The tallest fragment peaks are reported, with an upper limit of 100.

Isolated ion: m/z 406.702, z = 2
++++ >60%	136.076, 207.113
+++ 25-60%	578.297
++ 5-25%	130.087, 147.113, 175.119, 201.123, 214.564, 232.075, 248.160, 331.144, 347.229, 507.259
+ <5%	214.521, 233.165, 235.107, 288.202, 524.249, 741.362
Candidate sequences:
  AYAC[Carbamidomethyl]VTK | 0.99
Modified residues: carbamidomethylation on C4
Calculated mass: 811.3898 Da
Share of listed intensity explained: 90%
Bond coverage: 6 of 6
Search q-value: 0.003
Peptide ends: one end was not made by the enzyme
Order not fixed by the main ion series: none
Fragment annotation: 130.09 y1-NH3, 136.08 imm Y, 147.11 y1, 201.12 int VT, 207.11 a2, 232.08 int AC[Carbamidomethyl], 235.11 b2, 248.16 y2, 331.14 int AC[Carbamidomethyl]V, 347.23 y3, 507.26 y4, 578.30 y5, 741.36 y6

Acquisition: Digestion of the proteins employed trypsin. The measurements were made on Q Exactive.